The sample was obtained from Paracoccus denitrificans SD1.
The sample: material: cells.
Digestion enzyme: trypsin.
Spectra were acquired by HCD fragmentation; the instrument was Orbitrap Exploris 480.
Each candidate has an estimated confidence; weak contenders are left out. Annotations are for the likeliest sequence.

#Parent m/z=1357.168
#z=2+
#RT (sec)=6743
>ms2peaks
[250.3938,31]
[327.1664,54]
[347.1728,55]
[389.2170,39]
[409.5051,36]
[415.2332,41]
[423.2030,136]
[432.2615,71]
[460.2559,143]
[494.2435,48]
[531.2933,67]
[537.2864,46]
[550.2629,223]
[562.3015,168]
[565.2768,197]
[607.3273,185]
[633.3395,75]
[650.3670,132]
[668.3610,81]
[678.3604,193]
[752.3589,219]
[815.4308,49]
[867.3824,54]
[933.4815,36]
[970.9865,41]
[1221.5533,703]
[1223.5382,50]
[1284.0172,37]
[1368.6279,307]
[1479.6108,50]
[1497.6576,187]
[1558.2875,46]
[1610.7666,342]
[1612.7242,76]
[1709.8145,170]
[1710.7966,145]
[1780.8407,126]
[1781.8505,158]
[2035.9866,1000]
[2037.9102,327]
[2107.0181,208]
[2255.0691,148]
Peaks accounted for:
m/z 327.1664: int(APSA)
m/z 389.2170: int(ALGF)
m/z 423.2030: int(GFFA)
m/z 432.2615: a5+
m/z 460.2559: b5+
m/z 550.2629: y4+
m/z 607.3273: b6+
m/z 650.3670: a7+
m/z 678.3604: b7+
m/z 752.3589: y6+
m/z 867.3824: y7+
m/z 933.4815: b10+
m/z 1221.5533: y10+
m/z 1368.6279: y11+
m/z 1497.6576: y12+
m/z 1610.7666: y13+
m/z 1709.8145: y14+
m/z 1780.8407: y15+
m/z 1781.8505: y15+ isotope
m/z 2035.9866: y18+
m/z 2107.0181: y19+
Candidates:
1. AALGFFAPSAAVLEFPAWDTTPYDR, 99%
Calculated monoisotopic mass: 2712.3224 Da | Share of listed intensity explained: 72% | Bonds covered: 12 of 24 | From protein: Transcription-repair-coupling factor (mfd, A1B8N3) | Location: 47-71 | Protein's organism: Paracoccus denitrificans | Residues whose order the peaks leave open: A1-F5, P8-A10, P16-W18, P22-R25